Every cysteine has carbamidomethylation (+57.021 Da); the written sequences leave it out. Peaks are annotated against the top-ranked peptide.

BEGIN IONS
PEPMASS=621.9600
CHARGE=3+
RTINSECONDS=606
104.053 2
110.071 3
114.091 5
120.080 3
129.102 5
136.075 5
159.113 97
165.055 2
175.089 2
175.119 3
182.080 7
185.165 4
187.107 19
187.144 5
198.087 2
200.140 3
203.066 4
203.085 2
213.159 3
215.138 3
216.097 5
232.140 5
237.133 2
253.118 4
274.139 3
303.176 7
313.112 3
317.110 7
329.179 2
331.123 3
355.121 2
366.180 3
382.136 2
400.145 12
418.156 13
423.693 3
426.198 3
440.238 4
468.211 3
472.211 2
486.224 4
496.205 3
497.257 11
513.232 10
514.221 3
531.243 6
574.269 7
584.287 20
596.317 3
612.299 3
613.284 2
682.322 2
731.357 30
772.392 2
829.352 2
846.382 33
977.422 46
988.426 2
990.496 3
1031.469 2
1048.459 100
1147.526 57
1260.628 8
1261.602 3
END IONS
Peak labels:
| m/z | ion |
|---|---|
| 175.119 | y1 +R |
| 232.140 | y2 +G |
| 303.176 | y3 +A |
| 440.238 | y4 +H |
| 497.257 | y5 +G |
| 584.287 | y6 +S |
| 731.357 | y7 +F |
| 366.180 | y7++ |
| 846.382 | y8 +D |
| 423.693 | y8++ |
| 977.422 | y9 +M |
| 1048.459 | y10 +A |
| 1147.526 | y11 +V |
| 574.269 | y11++ |
| 187.107 | b2 +SV |
| 274.139 | b3 +S |
| 829.352 | y8-NH3 |
| 159.113 | a2 |
| 175.089 | int. AM-CO |
| 185.165 | int. LV-CO |
| 187.144 | int. TL-CO |
| 198.087 | int. NT-H2O |
| 203.066 | int. SD |
| 203.085 | int. AM |
| 213.159 | int. LV |
| 215.138 | int. TL |
| 216.097 | int. NT |
| 313.112 | int. DNT-H2O |
| 317.110 | int. SDN |
| 329.179 | int. NTL |
| 331.123 | int. DNT |
| 418.156 | int. SDNT |
| 104.053 | immonium M |
| 110.071 | immonium H |
| 120.080 | immonium F |
Putative peptide: SVSDNTLVAMDFSGHAGR [very high]
Modified residues: none | Precursor neutral mass: 1862.858 Da

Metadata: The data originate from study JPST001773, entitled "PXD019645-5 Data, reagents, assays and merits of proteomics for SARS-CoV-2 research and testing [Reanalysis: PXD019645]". Enzymatic digestion was performed using trypsin. Source instrument: Orbitrap Fusion Lumos.